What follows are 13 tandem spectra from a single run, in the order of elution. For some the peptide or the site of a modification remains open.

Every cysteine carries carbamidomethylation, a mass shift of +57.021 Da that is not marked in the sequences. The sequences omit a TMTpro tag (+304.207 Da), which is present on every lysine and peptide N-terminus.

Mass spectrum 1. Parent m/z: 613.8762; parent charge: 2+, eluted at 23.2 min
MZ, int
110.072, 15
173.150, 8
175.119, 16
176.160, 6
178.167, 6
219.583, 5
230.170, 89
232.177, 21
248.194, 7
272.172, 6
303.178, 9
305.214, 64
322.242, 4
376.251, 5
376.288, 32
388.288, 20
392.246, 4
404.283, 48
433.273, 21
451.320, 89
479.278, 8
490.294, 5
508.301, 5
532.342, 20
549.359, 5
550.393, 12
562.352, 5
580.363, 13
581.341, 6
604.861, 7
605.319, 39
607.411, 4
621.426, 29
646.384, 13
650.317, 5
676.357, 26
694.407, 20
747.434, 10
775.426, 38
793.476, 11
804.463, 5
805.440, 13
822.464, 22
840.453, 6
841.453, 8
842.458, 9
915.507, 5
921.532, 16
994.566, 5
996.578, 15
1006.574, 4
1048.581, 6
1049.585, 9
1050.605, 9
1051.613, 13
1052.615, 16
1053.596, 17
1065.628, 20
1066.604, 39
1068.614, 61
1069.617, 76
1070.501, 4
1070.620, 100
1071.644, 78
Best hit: GAGEGVK as its M+1 isotope
How sure: 0.95
Fragment matches:
| m/z | ion |
|---|---|
| 451.320 | y(1)+ |
| 550.393 | y(2)+ |
| 607.411 | y(3)+ |
| 793.476 | y(5)+ |
| 433.273 | b(2)+ |
| 490.294 | b(3)+ |
| 676.357 | b(5)+ |
| 775.426 | b(6)+ |
| 747.434 | a(6)+ |
| 604.861 | precursor-NH3++ |
| 305.214 | intact tag |

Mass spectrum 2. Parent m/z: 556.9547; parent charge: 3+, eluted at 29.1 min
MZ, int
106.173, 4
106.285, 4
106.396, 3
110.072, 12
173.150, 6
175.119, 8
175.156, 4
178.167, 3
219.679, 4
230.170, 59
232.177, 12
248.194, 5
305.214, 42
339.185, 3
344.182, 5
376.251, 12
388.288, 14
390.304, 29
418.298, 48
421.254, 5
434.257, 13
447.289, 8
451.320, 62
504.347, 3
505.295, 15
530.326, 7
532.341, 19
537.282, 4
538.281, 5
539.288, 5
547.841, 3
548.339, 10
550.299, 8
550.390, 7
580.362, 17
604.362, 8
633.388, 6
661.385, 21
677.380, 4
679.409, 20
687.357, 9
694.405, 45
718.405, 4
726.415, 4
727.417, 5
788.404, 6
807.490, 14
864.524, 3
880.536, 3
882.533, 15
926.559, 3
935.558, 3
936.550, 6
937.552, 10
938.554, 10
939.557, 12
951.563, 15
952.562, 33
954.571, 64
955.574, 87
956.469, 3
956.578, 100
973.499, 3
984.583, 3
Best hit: AATM[Oxidation]NATHEVFR as its M+1 isotope
How sure: 0.90
Fragment matches:
| m/z | ion |
|---|---|
| 175.119 | y(1)+ |
| 421.254 | y(3)+ |
| 550.299 | y(4)+ |
| 687.357 | y(5)+ |
| 344.182 | y(5)++ |
| 788.404 | y(6)+ |
| 376.251 | b(1)+ |
| 447.289 | b(2)+ |
| 548.339 | b(3)+ |
| 530.326 | b(3)-H2O+ |
| 110.072 | immonium H |
| 305.214 | intact tag |

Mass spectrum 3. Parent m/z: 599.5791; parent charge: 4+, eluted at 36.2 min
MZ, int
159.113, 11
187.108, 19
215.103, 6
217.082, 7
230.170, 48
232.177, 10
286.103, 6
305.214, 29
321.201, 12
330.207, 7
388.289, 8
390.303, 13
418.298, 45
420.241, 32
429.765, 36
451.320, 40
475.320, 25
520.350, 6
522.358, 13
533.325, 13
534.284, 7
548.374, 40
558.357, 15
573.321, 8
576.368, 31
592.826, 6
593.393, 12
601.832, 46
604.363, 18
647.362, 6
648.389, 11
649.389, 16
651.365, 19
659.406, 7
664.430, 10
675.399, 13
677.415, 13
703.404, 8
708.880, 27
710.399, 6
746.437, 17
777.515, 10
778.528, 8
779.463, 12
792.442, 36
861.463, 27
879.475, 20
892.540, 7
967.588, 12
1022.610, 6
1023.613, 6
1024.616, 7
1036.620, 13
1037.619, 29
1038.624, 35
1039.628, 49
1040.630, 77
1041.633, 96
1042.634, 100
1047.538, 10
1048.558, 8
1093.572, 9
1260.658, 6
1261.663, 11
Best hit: LGTTDSVDVGTADHNRK as its M+1 isotope
How sure: 0.99
Fragment matches:
| m/z | ion |
|---|---|
| 451.320 | y(1)+ |
| 429.765 | y(4)++ |
| 573.321 | y(7)++ |
| 601.832 | y(8)++ |
| 651.365 | y(9)++ |
| 708.880 | y(10)++ |
| 418.298 | b(1)+ |
| 475.320 | b(2)+ |
| 576.368 | b(3)+ |
| 677.415 | b(4)+ |
| 792.442 | b(5)+ |
| 879.475 | b(6)+ |
| 1093.572 | b(8)+ |
| 592.826 | y(8)-H2O++ |
| 558.357 | b(3)-H2O+ |
| 659.406 | b(4)-H2O+ |
| 861.463 | b(6)-H2O+ |
| 390.303 | a(1)+ |
| 548.374 | a(3)+ |
| 305.214 | intact tag |

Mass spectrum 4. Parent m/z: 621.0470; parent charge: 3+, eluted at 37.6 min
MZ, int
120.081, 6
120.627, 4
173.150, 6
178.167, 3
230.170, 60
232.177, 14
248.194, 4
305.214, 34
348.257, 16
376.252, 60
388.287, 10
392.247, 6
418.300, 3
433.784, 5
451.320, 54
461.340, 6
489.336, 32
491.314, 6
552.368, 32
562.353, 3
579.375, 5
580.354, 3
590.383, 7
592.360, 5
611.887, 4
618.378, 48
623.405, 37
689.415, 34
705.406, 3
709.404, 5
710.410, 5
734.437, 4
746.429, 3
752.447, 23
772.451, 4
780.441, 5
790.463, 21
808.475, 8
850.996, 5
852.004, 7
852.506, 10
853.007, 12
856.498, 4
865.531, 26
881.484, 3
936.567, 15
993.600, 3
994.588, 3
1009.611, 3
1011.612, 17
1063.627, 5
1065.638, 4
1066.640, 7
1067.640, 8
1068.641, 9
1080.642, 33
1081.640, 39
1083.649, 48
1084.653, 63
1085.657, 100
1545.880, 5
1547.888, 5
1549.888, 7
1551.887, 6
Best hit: KELTAEEK as its M+1 isotope
How sure: 0.90
Fragment matches:
| m/z | ion |
|---|---|
| 451.320 | y(1)+ |
| 580.354 | y(2)+ |
| 709.404 | y(3)+ |
| 780.441 | y(4)+ |
| 881.484 | y(5)+ |
| 994.588 | y(6)+ |
| 433.784 | b(2)++ |
| 705.406 | b(7)++ |
| 562.353 | y(2)-H2O+ |
| 305.214 | intact tag |
| 710.410 | y(3)+ isotope |

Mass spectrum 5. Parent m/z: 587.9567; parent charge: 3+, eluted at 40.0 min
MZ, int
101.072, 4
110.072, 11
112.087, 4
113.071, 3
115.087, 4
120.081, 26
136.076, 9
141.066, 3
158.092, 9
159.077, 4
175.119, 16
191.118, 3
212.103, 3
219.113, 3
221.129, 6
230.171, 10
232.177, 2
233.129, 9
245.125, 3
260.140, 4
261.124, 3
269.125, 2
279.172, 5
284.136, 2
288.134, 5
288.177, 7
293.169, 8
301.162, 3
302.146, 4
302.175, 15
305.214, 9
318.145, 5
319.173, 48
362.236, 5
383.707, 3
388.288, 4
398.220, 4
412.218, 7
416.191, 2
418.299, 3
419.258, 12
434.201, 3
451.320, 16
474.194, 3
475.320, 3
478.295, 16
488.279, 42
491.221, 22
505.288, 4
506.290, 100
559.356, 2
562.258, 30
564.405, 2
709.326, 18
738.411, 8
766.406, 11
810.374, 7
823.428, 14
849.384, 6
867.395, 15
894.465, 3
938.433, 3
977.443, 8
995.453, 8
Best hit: GGSPYGAGTFAGDGSR as its M+1 isotope
How sure: 0.99
Fragment matches:
| m/z | ion |
|---|---|
| 175.119 | y(1)+ |
| 319.173 | y(3)+ |
| 434.201 | y(4)+ |
| 491.221 | y(5)+ |
| 562.258 | y(6)+ |
| 709.326 | y(7)+ |
| 810.374 | y(8)+ |
| 867.395 | y(9)+ |
| 938.433 | y(10)+ |
| 995.453 | y(11)+ |
| 362.236 | b(1)+ |
| 419.258 | b(2)+ |
| 506.290 | b(3)+ |
| 766.406 | b(5)+ |
| 823.428 | b(6)+ |
| 894.465 | b(7)+ |
| 158.092 | y(1)-NH3+ |
| 245.125 | y(2)-NH3+ |
| 301.162 | y(3)-H2O+ |
| 302.146 | y(3)-NH3+ |
| 416.191 | y(4)-H2O+ |
| 474.194 | y(5)-NH3+ |
| 849.384 | y(9)-H2O+ |
| 977.443 | y(11)-H2O+ |
| 488.279 | b(3)-H2O+ |
| 478.295 | a(3)+ |
| 738.411 | a(5)+ |
| 141.066 | int. GT-H2O |
| 159.077 | int. GT |
| 191.118 | int. FA-CO |
| 219.113 | int. FA |
| 233.129 | int. PY-CO |
| 261.124 | int. PY |
| 318.145 | int. PYG |
| 112.087 | immonium R-NH3 |
| 120.081 | immonium F |
| 136.076 | immonium Y |
| 305.214 | intact tag |

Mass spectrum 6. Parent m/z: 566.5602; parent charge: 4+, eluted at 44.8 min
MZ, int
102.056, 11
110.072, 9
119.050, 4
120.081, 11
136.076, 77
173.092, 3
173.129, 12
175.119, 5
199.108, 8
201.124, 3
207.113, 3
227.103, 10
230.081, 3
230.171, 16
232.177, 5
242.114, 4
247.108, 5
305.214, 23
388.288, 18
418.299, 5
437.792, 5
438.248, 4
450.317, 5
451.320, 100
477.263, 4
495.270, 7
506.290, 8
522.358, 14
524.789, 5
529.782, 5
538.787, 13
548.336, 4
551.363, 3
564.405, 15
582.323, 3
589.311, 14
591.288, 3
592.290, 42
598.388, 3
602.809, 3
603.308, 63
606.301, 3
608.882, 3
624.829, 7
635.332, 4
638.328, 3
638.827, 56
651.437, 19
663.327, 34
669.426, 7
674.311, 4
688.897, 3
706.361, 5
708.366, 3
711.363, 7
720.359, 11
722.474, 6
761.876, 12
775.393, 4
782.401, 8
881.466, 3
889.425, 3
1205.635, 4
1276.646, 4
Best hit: RGEVENSEAYTASLK as its M+1 isotope
How sure: 0.99
Fragment matches:
| m/z | ion |
|---|---|
| 451.320 | y(1)+ |
| 564.405 | y(2)+ |
| 651.437 | y(3)+ |
| 722.474 | y(4)+ |
| 438.248 | b(5)++ |
| 495.270 | b(6)++ |
| 538.787 | b(7)++ |
| 603.308 | b(8)++ |
| 1276.646 | b(9)+ |
| 638.827 | b(9)++ |
| 720.359 | b(10)++ |
| 529.782 | b(7)-H2O++ |
| 761.876 | b(11)-H2O++ |
| 173.092 | int. TA |
| 173.129 | int. SL-CO |
| 201.124 | int. SL |
| 102.056 | immonium E |
| 136.076 | immonium Y |
| 305.214 | intact tag |

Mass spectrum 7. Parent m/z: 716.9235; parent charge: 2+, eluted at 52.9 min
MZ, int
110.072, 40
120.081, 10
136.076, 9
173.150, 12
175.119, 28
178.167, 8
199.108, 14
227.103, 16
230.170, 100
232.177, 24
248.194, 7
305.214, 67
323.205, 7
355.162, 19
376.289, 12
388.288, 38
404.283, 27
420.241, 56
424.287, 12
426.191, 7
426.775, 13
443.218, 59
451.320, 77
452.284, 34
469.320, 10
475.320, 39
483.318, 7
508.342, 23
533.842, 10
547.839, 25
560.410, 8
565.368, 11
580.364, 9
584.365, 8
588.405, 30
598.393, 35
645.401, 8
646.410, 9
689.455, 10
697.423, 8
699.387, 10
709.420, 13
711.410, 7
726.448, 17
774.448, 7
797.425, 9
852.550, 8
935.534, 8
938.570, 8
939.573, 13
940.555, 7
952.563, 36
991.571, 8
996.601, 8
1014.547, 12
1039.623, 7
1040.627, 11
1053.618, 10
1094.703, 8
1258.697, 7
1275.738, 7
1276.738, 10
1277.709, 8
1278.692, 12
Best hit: FISGLCK
How sure: 0.45
Not ruled out: FISAEEK as its M+1 isotope 0.05; something unlisted 0.50
Fragment matches (best match):
| m/z | ion |
|---|---|
| 451.320 | y(1)+ |
| 452.284 | b(1)+ |
| 565.368 | b(2)+ |
| 709.420 | b(4)+ |
| 424.287 | a(1)+ |
| 120.081 | immonium F |
| 305.214 | intact tag |

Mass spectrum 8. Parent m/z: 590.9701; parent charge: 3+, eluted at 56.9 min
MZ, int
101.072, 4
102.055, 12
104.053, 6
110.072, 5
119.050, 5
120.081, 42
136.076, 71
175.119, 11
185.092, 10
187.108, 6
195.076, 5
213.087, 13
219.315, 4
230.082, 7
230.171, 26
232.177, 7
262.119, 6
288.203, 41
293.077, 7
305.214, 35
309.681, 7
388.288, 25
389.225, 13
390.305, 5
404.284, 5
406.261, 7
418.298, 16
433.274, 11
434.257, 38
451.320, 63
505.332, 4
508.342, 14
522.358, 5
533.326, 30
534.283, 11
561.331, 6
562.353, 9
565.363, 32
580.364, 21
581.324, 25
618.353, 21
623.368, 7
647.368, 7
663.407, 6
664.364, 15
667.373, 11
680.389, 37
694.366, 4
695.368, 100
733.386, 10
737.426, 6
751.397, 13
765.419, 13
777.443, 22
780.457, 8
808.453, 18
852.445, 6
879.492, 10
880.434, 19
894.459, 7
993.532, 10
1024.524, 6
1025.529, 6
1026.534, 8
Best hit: IDMSEYM[Oxidation]EK as its M+1 isotope
How sure: 0.99
Fragment matches:
| m/z | ion |
|---|---|
| 451.320 | y(1)+ |
| 580.364 | y(2)+ |
| 418.298 | b(1)+ |
| 533.326 | b(2)+ |
| 664.364 | b(3)+ |
| 751.397 | b(4)+ |
| 880.434 | b(5)+ |
| 562.353 | y(2)-H2O+ |
| 733.386 | b(4)-H2O+ |
| 390.305 | a(1)+ |
| 505.332 | a(2)+ |
| 852.445 | a(5)+ |
| 102.055 | immonium E |
| 104.053 | immonium M |
| 136.076 | immonium Y |
| 305.214 | intact tag |

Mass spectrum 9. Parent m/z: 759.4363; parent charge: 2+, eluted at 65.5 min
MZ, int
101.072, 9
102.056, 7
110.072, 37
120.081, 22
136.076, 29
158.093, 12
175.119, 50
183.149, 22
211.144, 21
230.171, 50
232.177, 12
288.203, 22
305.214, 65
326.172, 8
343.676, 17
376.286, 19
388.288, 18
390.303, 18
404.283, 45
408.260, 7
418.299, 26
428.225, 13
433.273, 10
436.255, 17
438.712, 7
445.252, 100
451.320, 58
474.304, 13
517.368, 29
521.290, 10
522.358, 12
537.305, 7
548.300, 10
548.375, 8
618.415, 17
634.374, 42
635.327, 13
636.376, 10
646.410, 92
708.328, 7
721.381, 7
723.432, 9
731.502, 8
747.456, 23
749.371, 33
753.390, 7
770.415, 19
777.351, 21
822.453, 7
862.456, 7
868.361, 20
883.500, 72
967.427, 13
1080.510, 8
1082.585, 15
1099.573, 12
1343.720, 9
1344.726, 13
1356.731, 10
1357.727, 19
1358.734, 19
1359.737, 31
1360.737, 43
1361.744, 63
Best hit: ITDLPLDNGVR as its M+1 isotope
How sure: 0.99
Fragment matches:
| m/z | ion |
|---|---|
| 175.119 | y(1)+ |
| 445.252 | y(4)+ |
| 770.415 | y(7)+ |
| 883.500 | y(8)+ |
| 1099.573 | y(10)+ |
| 418.299 | b(1)+ |
| 634.374 | b(3)+ |
| 747.456 | b(4)+ |
| 158.093 | y(1)-NH3+ |
| 428.225 | y(4)-NH3+ |
| 753.390 | y(7)-NH3+ |
| 390.303 | a(1)+ |
| 326.172 | int. DLP |
| 305.214 | intact tag |

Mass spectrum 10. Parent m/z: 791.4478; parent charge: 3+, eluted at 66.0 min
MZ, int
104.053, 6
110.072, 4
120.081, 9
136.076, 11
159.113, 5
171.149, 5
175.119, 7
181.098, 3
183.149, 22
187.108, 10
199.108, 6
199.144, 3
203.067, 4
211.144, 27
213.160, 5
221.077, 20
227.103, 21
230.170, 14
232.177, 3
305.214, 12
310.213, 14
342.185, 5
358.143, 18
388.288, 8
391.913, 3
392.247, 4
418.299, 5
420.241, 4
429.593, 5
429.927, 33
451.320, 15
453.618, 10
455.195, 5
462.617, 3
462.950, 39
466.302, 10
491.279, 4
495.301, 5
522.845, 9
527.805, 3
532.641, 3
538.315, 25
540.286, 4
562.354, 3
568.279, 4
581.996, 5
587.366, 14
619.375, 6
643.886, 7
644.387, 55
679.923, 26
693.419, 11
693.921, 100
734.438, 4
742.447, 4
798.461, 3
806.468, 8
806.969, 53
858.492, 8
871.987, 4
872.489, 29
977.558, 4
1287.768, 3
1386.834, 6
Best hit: GHKIENVPEMPLVVSD
How sure: 0.99
Fragment matches:
| m/z | ion |
|---|---|
| 221.077 | y(2)+ |
| 466.302 | b(3)++ |
| 522.845 | b(4)++ |
| 587.366 | b(5)++ |
| 1287.768 | b(6)+ |
| 644.387 | b(6)++ |
| 1386.834 | b(7)+ |
| 693.921 | b(7)++ |
| 742.447 | b(8)++ |
| 806.969 | b(9)++ |
| 872.489 | b(10)++ |
| 977.558 | b(12)++ |
| 203.067 | y(2)-H2O+ |
| 798.461 | b(9)-NH3++ |
| 159.113 | int. VS-CO |
| 171.149 | int. VV-CO |
| 183.149 | int. PL-CO |
| 187.108 | int. VS |
| 199.108 | int. PE-CO |
| 199.144 | int. VV |
| 211.144 | int. PL |
| 213.160 | int. LV |
| 227.103 | int. PE |
| 310.213 | int. PLV |
| 342.185 | int. MPL |
| 358.143 | int. PEM |
| 455.195 | int. PEMP |
| 568.279 | int. PEMPL |
| 104.053 | immonium M |
| 110.072 | immonium H |
| 305.214 | intact tag |

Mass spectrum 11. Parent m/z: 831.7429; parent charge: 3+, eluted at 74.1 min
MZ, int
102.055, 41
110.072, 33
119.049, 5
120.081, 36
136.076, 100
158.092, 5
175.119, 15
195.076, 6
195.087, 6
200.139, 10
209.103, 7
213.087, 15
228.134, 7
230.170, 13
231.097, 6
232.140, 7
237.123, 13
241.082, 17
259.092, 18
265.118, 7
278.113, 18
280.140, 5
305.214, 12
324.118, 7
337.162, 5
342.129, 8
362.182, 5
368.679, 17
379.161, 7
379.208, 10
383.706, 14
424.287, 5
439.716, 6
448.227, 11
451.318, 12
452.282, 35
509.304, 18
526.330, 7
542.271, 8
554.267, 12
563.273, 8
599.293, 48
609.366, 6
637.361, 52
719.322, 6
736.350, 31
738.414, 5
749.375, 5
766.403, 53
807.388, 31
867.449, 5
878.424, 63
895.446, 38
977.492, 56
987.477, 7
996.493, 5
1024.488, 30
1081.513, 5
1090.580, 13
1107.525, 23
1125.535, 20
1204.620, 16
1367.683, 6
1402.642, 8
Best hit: FGQEEETYNIVAAHGYFGR as its M+1 isotope
How sure: 0.99
Fragment matches:
| m/z | ion |
|---|---|
| 175.119 | y(1)+ |
| 232.140 | y(2)+ |
| 379.208 | y(3)+ |
| 542.271 | y(4)+ |
| 599.293 | y(5)+ |
| 736.350 | y(6)+ |
| 368.679 | y(6)++ |
| 807.388 | y(7)+ |
| 878.424 | y(8)+ |
| 439.716 | y(8)++ |
| 977.492 | y(9)+ |
| 1090.580 | y(10)+ |
| 1204.620 | y(11)+ |
| 1367.683 | y(12)+ |
| 452.282 | b(1)+ |
| 509.304 | b(2)+ |
| 637.361 | b(3)+ |
| 766.403 | b(4)+ |
| 895.446 | b(5)+ |
| 1024.488 | b(6)+ |
| 1125.535 | b(7)+ |
| 1402.642 | b(9)+ |
| 158.092 | y(1)-NH3+ |
| 362.182 | y(3)-NH3+ |
| 719.322 | y(6)-NH3+ |
| 749.375 | b(4)-NH3+ |
| 1107.525 | b(7)-H2O+ |
| 424.287 | a(1)+ |
| 609.366 | a(3)+ |
| 738.414 | a(4)+ |
| 867.449 | a(5)+ |
| 996.493 | a(6)+ |
| 195.087 | int. HG |
| 200.139 | int. NI-CO |
| 209.103 | int. AH |
| 213.087 | int. ET-H2O |
| 228.134 | int. NI |
| 231.097 | int. ET |
| 237.123 | int. TY-CO |
| 241.082 | int. EE-H2O |
| 259.092 | int. EE |
| 265.118 | int. TY |
| 278.113 | int. YN |
| 280.140 | int. AAH |
| 337.162 | int. AAHG |
| 379.161 | int. TYN |
| 102.055 | immonium E |
| 110.072 | immonium H |
| 120.081 | immonium F |
| 136.076 | immonium Y |
| 305.214 | intact tag |

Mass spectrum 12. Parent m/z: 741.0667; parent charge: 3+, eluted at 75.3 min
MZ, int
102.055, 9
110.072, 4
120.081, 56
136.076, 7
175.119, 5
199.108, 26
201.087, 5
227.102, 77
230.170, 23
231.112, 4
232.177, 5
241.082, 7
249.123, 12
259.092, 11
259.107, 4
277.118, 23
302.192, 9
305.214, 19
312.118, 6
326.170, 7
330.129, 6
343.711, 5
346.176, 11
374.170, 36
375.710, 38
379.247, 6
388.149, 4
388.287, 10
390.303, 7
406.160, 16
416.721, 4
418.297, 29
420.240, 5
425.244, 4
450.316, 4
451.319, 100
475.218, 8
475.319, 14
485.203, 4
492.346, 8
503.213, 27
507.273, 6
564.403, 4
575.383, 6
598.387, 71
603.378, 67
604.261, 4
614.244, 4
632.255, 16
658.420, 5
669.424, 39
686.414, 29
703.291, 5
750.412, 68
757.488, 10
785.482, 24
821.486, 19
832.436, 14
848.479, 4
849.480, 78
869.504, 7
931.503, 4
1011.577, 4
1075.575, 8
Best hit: LGQM[Oxidation]VPEFEEAAFK as its M+1 isotope
How sure: 0.99
Fragment matches:
| m/z | ion |
|---|---|
| 451.319 | y(1)+ |
| 598.387 | y(2)+ |
| 669.424 | y(3)+ |
| 869.504 | y(5)+ |
| 418.297 | b(1)+ |
| 475.319 | b(2)+ |
| 603.378 | b(3)+ |
| 750.412 | b(4)+ |
| 849.480 | b(5)+ |
| 1075.575 | b(7)+ |
| 686.414 | b(4)-CH4SO+ |
| 785.482 | b(5)-CH4SO+ |
| 1011.577 | b(7)-CH4SO+ |
| 390.303 | a(1)+ |
| 575.383 | a(3)+ |
| 821.486 | a(5)+ |
| 199.108 | int. PE-CO |
| 201.087 | int. EA |
| 227.102 | int. PE |
| 241.082 | int. EE-H2O |
| 249.123 | int. EF-CO |
| 259.092 | int. EE |
| 259.107 | int. EF-H2O |
| 277.118 | int. EF |
| 312.118 | int. EEA-H2O |
| 326.170 | int. VPE |
| 330.129 | int. EEA |
| 374.170 | int. PEF |
| 388.149 | int. EFE-H2O |
| 406.160 | int. EFE |
| 503.213 | int. PEFE |
| 632.255 | int. PEFEE |
| 703.291 | int. PEFEEA |
| 102.055 | immonium E |
| 120.081 | immonium F |
| 305.214 | intact tag |

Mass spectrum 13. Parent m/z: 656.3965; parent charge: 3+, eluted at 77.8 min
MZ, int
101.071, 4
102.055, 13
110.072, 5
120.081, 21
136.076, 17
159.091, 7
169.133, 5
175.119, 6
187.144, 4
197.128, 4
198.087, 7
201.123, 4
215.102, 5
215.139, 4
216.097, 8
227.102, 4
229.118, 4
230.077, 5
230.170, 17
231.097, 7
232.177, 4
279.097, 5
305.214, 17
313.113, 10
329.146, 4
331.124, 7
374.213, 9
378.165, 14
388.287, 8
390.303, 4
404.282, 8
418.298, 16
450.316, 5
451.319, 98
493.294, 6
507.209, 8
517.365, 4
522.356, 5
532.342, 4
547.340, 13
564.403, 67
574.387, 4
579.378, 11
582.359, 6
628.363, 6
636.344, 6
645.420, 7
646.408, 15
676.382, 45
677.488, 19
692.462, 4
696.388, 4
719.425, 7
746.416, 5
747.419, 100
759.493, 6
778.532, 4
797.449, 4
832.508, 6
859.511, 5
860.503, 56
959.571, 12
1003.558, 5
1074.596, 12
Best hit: LEEAIVDNTLLK as its M+1 isotope
How sure: 0.98
Fragment matches:
| m/z | ion |
|---|---|
| 451.319 | y(1)+ |
| 564.403 | y(2)+ |
| 677.488 | y(3)+ |
| 778.532 | y(4)+ |
| 418.298 | b(1)+ |
| 547.340 | b(2)+ |
| 676.382 | b(3)+ |
| 747.419 | b(4)+ |
| 860.503 | b(5)+ |
| 959.571 | b(6)+ |
| 1074.596 | b(7)+ |
| 390.303 | a(1)+ |
| 719.425 | a(4)+ |
| 832.508 | a(5)+ |
| 187.144 | int. TL-CO |
| 197.128 | int. TL-H2O |
| 198.087 | int. NT-H2O |
| 215.102 | int. VD |
| 215.139 | int. TL |
| 216.097 | int. NT |
| 230.077 | int. DN |
| 313.113 | int. DNT-H2O |
| 329.146 | int. VDN |
| 331.124 | int. DNT |
| 102.055 | immonium E |
| 305.214 | intact tag |

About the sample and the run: The analysed material came from Arabidopsis thaliana. Recorded for this sample: material: seedlings; medium: MS solid medium. The proteins underwent trypsin digestion. The fragmentation method was HCD, and the measurements were made on Q Exactive HF.